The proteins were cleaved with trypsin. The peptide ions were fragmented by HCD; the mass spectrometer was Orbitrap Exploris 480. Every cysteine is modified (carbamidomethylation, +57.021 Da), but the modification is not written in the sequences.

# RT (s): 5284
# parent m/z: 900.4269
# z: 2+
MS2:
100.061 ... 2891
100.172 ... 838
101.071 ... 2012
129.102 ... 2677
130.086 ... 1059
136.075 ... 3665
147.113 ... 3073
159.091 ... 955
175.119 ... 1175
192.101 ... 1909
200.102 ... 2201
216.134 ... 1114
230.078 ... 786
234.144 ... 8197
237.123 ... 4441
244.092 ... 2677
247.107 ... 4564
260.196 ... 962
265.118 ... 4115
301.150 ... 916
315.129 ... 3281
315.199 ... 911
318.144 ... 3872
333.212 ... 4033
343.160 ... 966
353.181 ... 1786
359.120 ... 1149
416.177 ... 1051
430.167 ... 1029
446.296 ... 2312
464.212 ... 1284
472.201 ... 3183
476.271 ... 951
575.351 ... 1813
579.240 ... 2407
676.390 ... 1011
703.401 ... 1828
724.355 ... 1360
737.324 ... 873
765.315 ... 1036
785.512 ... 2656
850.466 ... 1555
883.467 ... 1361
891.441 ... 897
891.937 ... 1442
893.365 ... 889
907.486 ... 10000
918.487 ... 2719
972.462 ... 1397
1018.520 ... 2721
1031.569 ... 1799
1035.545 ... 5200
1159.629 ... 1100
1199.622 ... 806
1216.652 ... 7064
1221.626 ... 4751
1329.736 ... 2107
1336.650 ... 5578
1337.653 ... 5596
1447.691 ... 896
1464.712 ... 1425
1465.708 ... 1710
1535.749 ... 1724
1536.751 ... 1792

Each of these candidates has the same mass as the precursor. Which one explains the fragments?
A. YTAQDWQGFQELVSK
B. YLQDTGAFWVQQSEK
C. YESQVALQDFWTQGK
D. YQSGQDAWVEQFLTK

Choice A (YTAQDWQGFQELVSK). Matches (b and y ions) = 16 for A, 1 for B, 1 for C and 1 for D.

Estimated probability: 90%
Marked peaks: 101.07: immonium Q, 129.10: y1-18, 130.09: y1-17, 136.08: immonium Y, 147.11: y1, 159.09: immonium W, 200.10: int(AQ), 216.13: y2-18, 234.14: y2, 237.12: a2, 244.09: int(QD), 247.11: b2-18, 265.12: b2, 301.15: int(TAQ), 315.13: int(AQD), 315.20: y3-18, 318.14: b3-18, 333.21: y3, 416.18: int(TAQD), 446.30: y4, 464.21: b4, 579.24: b5, 703.40: y6, 737.32: a6, 765.32: b6, 850.47: y7, 907.49: y8, 1018.52: y9-17, 1035.55: y9, 1221.63: y10, 1336.65: y11, 1337.65: y11 isotope, 1447.69: y12-17, 1464.71: y12, 1465.71: y12 isotope, 1535.75: y13, 1536.75: y13 isotope
Further peaks fit a co-eluting peptide: IDNEIGQINQSLTDLK, 2+, precursor 900.97. Ions: 260.20: y2, 343.16: b3, 472.20: b4, 476.27: y4, 676.39: y6, 918.49: y8, 1031.57: y9, 1159.63: y10, 1216.65: y11, 1329.74: y12